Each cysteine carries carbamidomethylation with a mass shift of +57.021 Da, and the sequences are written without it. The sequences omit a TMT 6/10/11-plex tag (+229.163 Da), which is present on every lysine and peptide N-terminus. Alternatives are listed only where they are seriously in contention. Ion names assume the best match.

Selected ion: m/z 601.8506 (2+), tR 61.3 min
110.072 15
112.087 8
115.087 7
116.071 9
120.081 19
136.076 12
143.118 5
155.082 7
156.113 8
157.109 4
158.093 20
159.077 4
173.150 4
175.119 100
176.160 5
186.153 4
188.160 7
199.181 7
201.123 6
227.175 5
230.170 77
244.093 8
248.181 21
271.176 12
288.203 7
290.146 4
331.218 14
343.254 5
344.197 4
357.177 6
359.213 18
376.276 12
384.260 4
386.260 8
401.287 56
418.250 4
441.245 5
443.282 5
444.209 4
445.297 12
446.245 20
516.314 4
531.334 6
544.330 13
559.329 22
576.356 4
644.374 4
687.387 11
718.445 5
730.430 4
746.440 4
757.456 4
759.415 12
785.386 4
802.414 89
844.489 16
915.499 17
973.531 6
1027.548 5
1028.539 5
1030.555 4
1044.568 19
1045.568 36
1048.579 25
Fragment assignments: [(175.119, "y1"), (288.203, "y2"), (401.287, "y3"), (516.314, "y4"), (644.374, "y5"), (757.456, "y6"), (844.489, "y7"), (359.213, "b1"), (446.245, "b2"), (559.329, "b3"), (687.387, "b4"), (802.414, "b5"), (915.499, "b6"), (157.109, "y1-18"), (158.093, "y1-17"), (271.176, "y2-17"), (384.260, "y3-17"), (785.386, "b5-17"), (331.218, "a1"), (418.250, "a2"), (531.334, "a3"), (199.181, "int LL-28"), (201.123, "int SL"), (227.175, "int LL"), (244.093, "int QD"), (357.177, "int LQD"), (444.209, "int SLQD"), (112.087, "R-17 immonium"), (230.170, "intact tag")]
Matches:
1. ESLQDLLR: 99%
Modifications: only the fixed ones | Chemical formula: C49[13C]4H92N13[15N]O17 | Calculated mass: 1201.6869 Da | Precursor error: -0.2 ppm | Matched intensity: 63% | Bond coverage: 7 of 7 | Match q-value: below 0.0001 | Protein match: Diaminopimelate decarboxylase (lysA, Q31RM5) | Precursor neutral mass: 1201.687 Da | Stretches of unproven order: none

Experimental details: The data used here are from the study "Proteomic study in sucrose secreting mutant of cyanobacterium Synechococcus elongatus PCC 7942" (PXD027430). The sample under study is from Synechococcus elongatus PCC 7942 = FACHB-805. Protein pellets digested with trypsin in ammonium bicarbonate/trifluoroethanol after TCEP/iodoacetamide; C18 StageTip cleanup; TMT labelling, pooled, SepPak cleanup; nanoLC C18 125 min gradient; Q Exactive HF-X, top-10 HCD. Experimental condition: strain: PCC 7942. Digestion protease: trypsin.